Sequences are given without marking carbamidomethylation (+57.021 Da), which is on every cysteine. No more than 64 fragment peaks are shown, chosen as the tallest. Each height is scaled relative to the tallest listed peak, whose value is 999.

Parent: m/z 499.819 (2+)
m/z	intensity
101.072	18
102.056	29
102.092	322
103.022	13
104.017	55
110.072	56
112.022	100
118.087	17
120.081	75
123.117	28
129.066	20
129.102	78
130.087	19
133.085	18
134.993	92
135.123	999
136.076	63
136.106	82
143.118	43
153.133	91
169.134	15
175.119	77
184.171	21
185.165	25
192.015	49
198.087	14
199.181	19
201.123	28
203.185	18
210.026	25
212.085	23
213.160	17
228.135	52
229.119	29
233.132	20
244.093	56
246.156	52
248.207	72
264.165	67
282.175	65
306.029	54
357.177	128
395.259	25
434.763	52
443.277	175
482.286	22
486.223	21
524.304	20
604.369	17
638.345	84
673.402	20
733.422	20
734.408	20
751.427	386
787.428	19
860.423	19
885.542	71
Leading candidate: IK[Label:13C(6)]INELEK[Label:13C(6)]
Match probability: 0.99
Next best: none close
Share of listed intensity explained: 58%
Cleavages seen: 7 of 7
Protein: Kinesin-like protein KIF20B (Kif20b, Q80WE4)
Position in protein: 1271-1278
Protein's organism: Mus musculus
Order not fixed by the main ion series: none
Ions assigned: 102.056: imm. E; 135.123: y1-H2O+; 136.106: y1-NH3+; 153.133: y1+; 248.207: b2+; 264.165: y2-H2O+; 282.175: y2+; 357.177: internal-INE; 395.259: y3+; 434.763: y7-NH3++; 443.277: y7++; 524.304: y4+; 604.369: b5+; 638.345: y5+; 733.422: y6-H2O+; 734.408: y6-NH3+; 751.427: y6+; 885.542: y7+

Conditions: The specimen is from Mus musculus. The sample: material: embryonic stem cells; silac mix: Tet1 FLAG IP (light) vs empty vector IP (heavy). Digestion enzyme: trypsin. Tandem mass spectra were obtained on LTQ Orbitrap Velos by means of HCD fragmentation.